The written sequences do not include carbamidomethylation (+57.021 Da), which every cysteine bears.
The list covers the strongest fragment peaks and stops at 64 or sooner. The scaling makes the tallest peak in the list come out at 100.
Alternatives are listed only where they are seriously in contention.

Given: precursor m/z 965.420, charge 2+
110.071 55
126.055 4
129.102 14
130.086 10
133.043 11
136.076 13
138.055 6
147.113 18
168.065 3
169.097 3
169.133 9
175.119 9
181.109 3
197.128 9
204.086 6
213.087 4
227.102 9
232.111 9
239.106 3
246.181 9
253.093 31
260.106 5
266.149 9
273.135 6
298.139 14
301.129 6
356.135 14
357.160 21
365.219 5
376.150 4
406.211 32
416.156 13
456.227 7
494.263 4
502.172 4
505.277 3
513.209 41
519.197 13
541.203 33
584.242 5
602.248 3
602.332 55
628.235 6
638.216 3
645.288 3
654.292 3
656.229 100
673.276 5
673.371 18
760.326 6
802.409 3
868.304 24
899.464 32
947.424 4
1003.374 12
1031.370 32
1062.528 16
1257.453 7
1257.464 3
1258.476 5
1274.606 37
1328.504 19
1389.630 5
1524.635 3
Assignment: [Gln->pyro-Glu]-QEYHDPDYPEAPVCVK
Confidence in the match: almost certain
Competing matches: nothing close
PTMs: cyclisation to pyroglutamate on the N-terminus
Molecular formula: C86H120N20O29S
Explained intensity: 87%
Measured neutral mass: 1928.825 Da
Fragment annotation: 147.113 y1, 246.181 y2, 406.211 y3, 505.277 y4, 602.332 y5, 673.371 y6, 802.409 y7, 899.464 y8, 1062.528 y9, 1274.606 y11, 1389.630 y12, 541.203 b4, 656.229 b5, 868.304 b7, 1031.370 b8, 1257.464 b10, 1328.504 b11, 1524.635 b13, 129.102 y1-H2O, 130.086 y1-NH3, 638.216 b5-H2O, 213.087 a2, 376.150 a3, 513.209 a4, 628.235 a5, 1003.374 a8, 169.097 internal AP, 169.133 internal PV-CO, 197.128 internal PV, 227.102 internal PE, 232.111 internal VC-CO, 253.093 internal HD, 260.106 internal VC, 273.135 internal YH-CO, 298.139 internal PEA, 301.129 internal YH, 357.160 internal PVC, 416.156 internal YHD, 456.227 internal PVCV, 494.263 internal PEAPV, 602.248 internal PDYPE, 654.292 internal PEAPVC, 110.071 imm H, 133.043 imm C(cam), 136.076 imm Y

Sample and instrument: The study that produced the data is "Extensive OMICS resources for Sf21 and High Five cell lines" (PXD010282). The study's record names Spodoptera frugiperda and Trichoplusia ni. The sample: strain: Sf21; material: cells; extract: tryptic peptides, high pH reversed-phase prefractionated; method: MaxQuant Andromeda peak list, HCD FTMS. Enzymatic digestion was performed using trypsin. Fragments with a clear isotope pattern were recalculated as singly charged ions.